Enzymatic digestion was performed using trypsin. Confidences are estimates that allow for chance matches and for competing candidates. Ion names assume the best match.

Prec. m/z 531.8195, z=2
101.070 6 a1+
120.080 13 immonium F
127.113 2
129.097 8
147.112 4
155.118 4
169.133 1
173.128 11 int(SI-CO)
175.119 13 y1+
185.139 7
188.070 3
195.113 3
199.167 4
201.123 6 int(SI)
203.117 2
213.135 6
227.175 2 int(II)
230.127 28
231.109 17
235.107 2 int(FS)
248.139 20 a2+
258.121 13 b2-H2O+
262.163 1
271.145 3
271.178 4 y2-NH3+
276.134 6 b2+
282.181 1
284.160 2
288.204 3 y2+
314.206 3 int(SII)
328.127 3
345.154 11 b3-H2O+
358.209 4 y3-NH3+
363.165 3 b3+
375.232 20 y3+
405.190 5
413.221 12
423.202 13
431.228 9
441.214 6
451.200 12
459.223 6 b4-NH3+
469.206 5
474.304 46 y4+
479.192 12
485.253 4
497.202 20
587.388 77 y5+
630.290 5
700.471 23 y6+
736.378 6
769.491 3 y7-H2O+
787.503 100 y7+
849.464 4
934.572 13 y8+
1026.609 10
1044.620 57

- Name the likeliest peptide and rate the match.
  1. QFSIIVSLR - 99%

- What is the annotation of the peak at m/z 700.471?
  At m/z 700.471 the ion is y6+, which denotes the last 6 residues (IIVSLR), charge 1+.